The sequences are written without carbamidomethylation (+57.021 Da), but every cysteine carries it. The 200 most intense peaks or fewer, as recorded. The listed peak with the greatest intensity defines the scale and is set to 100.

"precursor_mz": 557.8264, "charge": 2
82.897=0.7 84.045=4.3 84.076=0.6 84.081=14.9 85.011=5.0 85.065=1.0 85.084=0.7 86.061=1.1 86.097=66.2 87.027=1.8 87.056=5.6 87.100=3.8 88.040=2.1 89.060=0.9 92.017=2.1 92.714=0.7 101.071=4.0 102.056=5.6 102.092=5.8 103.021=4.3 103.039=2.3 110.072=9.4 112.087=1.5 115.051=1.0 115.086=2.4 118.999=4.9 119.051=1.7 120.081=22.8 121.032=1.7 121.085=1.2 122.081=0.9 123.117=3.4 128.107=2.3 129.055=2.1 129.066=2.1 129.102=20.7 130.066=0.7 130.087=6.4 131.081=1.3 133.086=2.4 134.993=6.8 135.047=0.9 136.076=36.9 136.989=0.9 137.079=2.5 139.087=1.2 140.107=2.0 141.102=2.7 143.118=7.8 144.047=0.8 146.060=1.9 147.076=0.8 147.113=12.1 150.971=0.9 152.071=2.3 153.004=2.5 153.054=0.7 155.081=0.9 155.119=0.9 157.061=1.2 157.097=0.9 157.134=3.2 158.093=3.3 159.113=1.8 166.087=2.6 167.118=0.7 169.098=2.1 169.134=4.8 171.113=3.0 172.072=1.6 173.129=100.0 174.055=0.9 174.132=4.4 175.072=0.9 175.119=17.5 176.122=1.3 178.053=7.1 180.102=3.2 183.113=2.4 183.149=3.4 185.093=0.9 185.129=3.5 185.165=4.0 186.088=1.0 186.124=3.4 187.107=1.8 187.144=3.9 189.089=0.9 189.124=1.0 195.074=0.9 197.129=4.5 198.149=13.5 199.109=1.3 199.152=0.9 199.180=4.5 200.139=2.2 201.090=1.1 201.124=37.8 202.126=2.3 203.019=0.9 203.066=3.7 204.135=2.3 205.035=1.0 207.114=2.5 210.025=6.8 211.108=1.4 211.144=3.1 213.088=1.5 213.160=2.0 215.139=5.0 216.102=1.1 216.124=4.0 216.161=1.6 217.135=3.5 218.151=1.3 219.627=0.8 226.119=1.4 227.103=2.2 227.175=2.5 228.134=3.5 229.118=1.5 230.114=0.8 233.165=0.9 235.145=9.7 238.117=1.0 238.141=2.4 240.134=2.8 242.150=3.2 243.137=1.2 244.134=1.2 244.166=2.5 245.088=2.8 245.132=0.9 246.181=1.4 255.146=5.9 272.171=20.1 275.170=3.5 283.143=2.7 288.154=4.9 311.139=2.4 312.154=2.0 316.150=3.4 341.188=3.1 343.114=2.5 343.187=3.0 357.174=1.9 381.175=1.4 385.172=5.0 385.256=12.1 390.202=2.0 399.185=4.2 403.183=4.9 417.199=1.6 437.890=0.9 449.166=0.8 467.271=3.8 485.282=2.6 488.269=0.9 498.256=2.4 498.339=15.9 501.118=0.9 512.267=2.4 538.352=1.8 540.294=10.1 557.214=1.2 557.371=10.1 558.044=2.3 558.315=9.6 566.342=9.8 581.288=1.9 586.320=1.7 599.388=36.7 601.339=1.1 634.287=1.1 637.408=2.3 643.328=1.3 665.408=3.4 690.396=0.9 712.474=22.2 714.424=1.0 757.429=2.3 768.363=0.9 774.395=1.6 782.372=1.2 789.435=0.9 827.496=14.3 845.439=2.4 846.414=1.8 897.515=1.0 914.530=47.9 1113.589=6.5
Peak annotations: immonium Q-NH3 84.05, immonium K-NH3 84.08, immonium K-NH3 isotope 85.08, immonium L/I 86.10, immonium L/I isotope 87.10, immonium Q 101.07, y1-H2O 129.10, y1-NH3 130.09, y1 147.11, a2 173.13, a2 isotope 174.13, b2-H2O 183.11, y2-H2O 200.14, b2 201.12, b2 isotope 202.13, y2 218.15, b3 288.15, y8 827.50, y9 914.53
Top candidate: SISLLSPQAAK (strong, 90%)
PTMs: none
Calculated mass: 1113.6394 Da
Precursor mass error: -1.0 ppm
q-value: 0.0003
From protein: Altered inheritance of mitochondria protein 24, mitochondrial (AIM24, P47127)
Position in protein: 14-24
Precursor neutral mass: 1113.638 Da
Stretches of unproven order: S1-I2, L4-A9

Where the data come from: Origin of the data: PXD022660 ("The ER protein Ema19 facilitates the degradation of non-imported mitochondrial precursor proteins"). Species in the dataset: Chlamydomonas reinhardtii and Saccharomyces cerevisiae. Sample conditions: material: cell lysate; medium: full medium with 2% glucose; extract: GFP-Trap co-immunoprecipitation, on-bead tryptic digest. The proteins had been digested by trypsin. Measured on Q Exactive HF. Fragments with a clear isotope pattern were recalculated as singly charged ions.